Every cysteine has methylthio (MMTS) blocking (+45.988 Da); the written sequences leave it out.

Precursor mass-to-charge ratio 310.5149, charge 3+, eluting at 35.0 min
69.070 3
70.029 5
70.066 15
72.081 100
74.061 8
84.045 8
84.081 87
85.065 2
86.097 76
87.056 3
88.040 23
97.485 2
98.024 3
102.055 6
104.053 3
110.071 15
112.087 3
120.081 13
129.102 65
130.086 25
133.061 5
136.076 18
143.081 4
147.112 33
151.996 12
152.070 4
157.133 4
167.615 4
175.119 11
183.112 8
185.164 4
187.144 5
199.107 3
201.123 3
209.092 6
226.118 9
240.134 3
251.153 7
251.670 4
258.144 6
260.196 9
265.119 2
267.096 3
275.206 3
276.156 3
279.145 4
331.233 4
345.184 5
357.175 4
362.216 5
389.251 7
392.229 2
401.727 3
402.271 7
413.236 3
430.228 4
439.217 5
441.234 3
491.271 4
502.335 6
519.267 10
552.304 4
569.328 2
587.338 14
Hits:
1. VDKPTLEK (prob. 90%)
Chemical formula: C41H72N10O14
Calculated monoisotopic mass: 928.5229 Da
Mass error: -0.1 ppm
Intensity explained: 65%
Cleavages seen: 3 of 7
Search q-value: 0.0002
Source protein: eIF-2-alpha kinase activator GCN1 (GCN1, P33892)
Fragment matches: imm(P) 70.066, imm(V) 72.081, y1(2+) 74.061, imm(E-H2O) 84.045, imm(K-NH3) 84.081, imm(L/I) 86.097, imm(D) 88.040, imm(E) 102.055, y1-H2O 129.102, y1-NH3 130.086, y1 147.112, y2-H2O 258.144, y2 276.156, internal PTLE 441.234, y5-H2O 569.328, y5 587.338

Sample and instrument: Organism(s): Saccharomyces cerevisiae. Conditions of this sample: material: whole cell lysate, affinity pulldown eluate; medium: YPD; time: mid-exponential phase. The digesting enzyme was trypsin. The data come from Q Exactive.